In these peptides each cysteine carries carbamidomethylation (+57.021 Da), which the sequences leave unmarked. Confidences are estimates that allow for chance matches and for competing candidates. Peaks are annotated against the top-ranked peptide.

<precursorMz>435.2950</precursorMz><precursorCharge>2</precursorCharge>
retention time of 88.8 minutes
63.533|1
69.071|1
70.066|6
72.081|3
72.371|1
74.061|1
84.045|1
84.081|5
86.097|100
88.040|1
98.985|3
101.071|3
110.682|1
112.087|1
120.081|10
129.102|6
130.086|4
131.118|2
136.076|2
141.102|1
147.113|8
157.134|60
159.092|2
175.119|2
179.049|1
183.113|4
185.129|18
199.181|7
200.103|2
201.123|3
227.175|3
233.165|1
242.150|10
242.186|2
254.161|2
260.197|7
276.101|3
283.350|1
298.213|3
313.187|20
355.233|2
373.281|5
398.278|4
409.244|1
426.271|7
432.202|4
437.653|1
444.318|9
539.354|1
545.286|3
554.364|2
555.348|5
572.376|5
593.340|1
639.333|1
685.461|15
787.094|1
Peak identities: 147.113: y(1) +K, 260.197: y(2) +L, 444.318: y(4) +LA, 572.376: y(5) +Q, 685.461: y(6) +L, 185.129: b(2) +LA, 298.213: b(3) +L, 426.271: b(4) +Q, 539.354: b(5) +L, 129.102: y(1)-18, 130.086: y(1)-17, 242.186: y(2)-18, 555.348: y(5)-17, 409.244: b(4)-17, 157.134: a(2), 398.278: a(4), 242.150: int(LQ), 313.187: int(ALQ), 355.233: int(LQL), 84.045: imm. Q-17, 84.081: imm. K-17, 86.097: imm. L/I, 101.071: imm. Q
Peptide matches:
1) LALQLALK (confidence 0.99)
PTMs: none
Chemical formula: C41H76N10O10
Mass error: +1.0 ppm
Matched intensity: 77%
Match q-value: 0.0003
From protein: Obscurin (A0A8C4IVH4)
Residues: 687-694
Protein's organism: Dicentrarchus labrax
Measured neutral mass: 868.575 Da
Stretches of unproven order: L1-A2

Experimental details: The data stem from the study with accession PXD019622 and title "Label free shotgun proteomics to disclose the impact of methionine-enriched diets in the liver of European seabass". Species: Dicentrarchus labrax. Sample details: material: liver; time: 85 days of feeding. The protein sample was treated with trypsin for digestion. Mass spectrometer: Q Exactive.